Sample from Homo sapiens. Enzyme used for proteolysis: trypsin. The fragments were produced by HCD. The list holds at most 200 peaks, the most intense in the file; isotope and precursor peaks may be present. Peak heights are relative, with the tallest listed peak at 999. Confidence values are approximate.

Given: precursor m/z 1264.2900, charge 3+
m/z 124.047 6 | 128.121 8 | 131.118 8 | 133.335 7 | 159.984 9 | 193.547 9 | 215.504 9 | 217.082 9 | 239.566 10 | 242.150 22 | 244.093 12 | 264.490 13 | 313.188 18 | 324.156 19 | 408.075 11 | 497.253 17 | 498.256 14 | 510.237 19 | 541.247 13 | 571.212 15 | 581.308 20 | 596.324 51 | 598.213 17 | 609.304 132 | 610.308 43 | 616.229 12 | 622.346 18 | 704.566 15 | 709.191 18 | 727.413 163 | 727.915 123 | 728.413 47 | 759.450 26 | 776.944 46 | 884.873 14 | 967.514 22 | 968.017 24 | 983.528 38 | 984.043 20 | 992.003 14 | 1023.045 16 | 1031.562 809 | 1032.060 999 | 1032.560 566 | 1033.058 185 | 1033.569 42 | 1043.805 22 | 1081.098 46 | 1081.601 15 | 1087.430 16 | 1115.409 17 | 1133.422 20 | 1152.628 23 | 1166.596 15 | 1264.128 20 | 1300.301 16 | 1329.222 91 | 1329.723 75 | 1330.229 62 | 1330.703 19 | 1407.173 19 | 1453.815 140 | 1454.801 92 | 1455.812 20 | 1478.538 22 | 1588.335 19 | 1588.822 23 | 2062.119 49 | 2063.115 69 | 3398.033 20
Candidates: {"DEQDGASAETEPWAAAVPPEWVPIIQQDIQSQRK via the M+1 peak": "60%", "other": "40%"}
Measured neutral mass: 3789.848 Da (M+1 peak)
Labelled peaks: a_2 = 217.082; internal-IQ = 242.150; internal-QD = 244.093; internal-AAAV = 313.188; internal-PPE = 324.156; internal-PWAAA = 497.253; internal-PPEW = 510.237; internal-PWAAAV = 596.324; b_6-H2O = 598.213; internal-PPEWV = 609.304; internal-PPEWV isotope = 610.308; b_6 = 616.229; y_10++ = 622.346; y_12++ = 727.413; y_12++ isotope = 727.915; y_12++ 2nd isotope = 728.413; y_6 = 759.450; y_13++ = 776.944; y_17-NH3++ = 1023.045; y_17++ = 1031.562; y_17++ isotope = 1032.060; y_17++ 2nd isotope = 1032.560; y_17++ 3rd isotope = 1033.058; y_18++ = 1081.098; y_18++ isotope = 1081.601; b_11-H2O = 1115.409; b_11 = 1133.422; y_23++ = 1329.222; y_23++ isotope = 1329.723; y_23++ 2nd isotope = 1330.229; y_12 = 1453.815; y_17 = 2062.119; y_17 isotope = 2063.115